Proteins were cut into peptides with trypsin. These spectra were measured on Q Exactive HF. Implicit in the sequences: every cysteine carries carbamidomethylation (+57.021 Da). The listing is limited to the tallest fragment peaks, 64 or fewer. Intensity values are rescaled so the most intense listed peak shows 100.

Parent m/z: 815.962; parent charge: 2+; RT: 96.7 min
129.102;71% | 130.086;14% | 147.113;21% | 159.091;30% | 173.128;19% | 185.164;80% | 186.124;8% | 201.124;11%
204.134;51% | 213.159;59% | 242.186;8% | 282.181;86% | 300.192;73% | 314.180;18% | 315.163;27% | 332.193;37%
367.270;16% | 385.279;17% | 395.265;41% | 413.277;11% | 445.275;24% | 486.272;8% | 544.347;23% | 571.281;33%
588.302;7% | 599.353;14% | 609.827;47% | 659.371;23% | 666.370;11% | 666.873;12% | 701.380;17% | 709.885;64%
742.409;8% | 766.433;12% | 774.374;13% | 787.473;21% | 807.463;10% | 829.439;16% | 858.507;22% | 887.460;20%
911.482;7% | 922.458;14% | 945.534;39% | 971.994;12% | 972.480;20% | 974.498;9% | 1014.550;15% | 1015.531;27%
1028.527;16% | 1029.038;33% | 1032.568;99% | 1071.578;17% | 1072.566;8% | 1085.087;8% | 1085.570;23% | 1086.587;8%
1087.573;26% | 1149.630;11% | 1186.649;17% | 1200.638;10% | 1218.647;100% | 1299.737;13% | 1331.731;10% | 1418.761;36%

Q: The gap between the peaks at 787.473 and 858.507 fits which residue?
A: Subtraction gives 71.034, which matches the residue mass of alanine (A) (71.037).

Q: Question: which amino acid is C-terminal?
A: Lysine, K.

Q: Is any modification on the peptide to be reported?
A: None to report.

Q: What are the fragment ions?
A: [(129.102, "y1-H2O"), (130.086, "y1-NH3"), (147.113, "y1"), (159.091, "imm(W)"), (173.128, "internal IS-CO"), (185.164, "a2"), (186.124, "y2-H2O"), (201.124, "internal IS"), (204.134, "y2"), (213.159, "b2"), (282.181, "b3-H2O"), (300.192, "b3"), (314.180, "y3-H2O"), (315.163, "y3-NH3"), (332.193, "y3"), (385.279, "a4"), (395.265, "b4-H2O"), (413.277, "b4"), (445.275, "y4"), (544.347, "y5"), (599.353, "b5"), (609.827, "y11^2"), (659.371, "y6"), (666.370, "y12^2"), (666.873, "y12^2 iso1"), (701.380, "y13-NH3^2"), (709.885, "y13^2"), (766.433, "y14^2"), (787.473, "y7"), (858.507, "y8"), (945.534, "y9"), (1014.550, "y10-H2O"), (1015.531, "y10-NH3"), (1032.568, "y10"), (1087.573, "b10"), (1186.649, "b11"), (1200.638, "y11-H2O"), (1218.647, "y11"), (1299.737, "b12"), (1331.731, "y12"), (1418.761, "y13")]

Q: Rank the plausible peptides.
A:
* VISIWSSAKDVIQGK (0.99)

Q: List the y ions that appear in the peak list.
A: y1, y2, y3, y4, y5, y6, y7, y8, y9, y10, y11, y12, y13 and y14.

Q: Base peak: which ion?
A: m/z 1218.647 is identified as y11, representing the last 11 residues (WSSAKDVIQGK), charge 1+.